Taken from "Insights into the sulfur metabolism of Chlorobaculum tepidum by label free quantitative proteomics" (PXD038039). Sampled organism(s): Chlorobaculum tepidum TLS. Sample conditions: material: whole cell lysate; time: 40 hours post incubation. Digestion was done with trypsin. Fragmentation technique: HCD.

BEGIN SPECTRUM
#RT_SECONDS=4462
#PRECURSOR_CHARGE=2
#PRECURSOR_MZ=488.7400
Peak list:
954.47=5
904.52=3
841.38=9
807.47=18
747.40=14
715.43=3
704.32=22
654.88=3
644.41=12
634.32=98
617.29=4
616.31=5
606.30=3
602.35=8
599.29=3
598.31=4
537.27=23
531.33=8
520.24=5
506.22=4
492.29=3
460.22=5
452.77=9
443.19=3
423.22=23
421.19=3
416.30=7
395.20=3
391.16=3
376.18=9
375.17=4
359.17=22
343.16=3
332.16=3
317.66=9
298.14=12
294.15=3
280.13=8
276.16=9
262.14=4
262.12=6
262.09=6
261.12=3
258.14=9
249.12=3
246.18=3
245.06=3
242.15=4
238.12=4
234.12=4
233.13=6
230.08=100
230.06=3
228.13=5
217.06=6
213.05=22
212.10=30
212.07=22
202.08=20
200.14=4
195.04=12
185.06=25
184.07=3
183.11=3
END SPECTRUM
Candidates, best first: {"DNLPNFEK": "99%"}
Modified residues: none; Molecular formula: C43H65N11O15; Explained intensity: 63%; Source protein: thioredoxin-dependent peroxiredoxin (bcp-1, Q8KEM5); Residues: 55-62; Protein's organism: Chlorobaculum tepidum; Neutral mass: 975.465 Da; Order taken from the database: D1-N2, E7-K8
Assignments: 200.14 is internal NL-CO, 202.08 is a2, 212.07 is b2-H2O, 212.10 is internal PN, 213.05 is b2-NH3, 228.13 is internal NL, 230.08 is b2, 234.12 is internal NF-CO, 258.14 is y2-H2O, 262.12 is internal NF, 276.16 is y2, 317.66 is y5++, 343.16 is b3, 359.17 is internal PNF, 391.16 is internal NFE, 423.22 is y3, 520.24 is y4-NH3, 537.27 is y4, 616.31 is y5-H2O, 617.29 is y5-NH3, 634.32 is y5, 747.40 is y6
Likely co-fragmented peptide: M[+15.9949]NLIINDK, 2+, precursor 488.76. Ions: 262.09 is b2, 262.14 is y2, 375.17 is b3, 376.18 is y3, 602.35 is y5, 715.43 is y6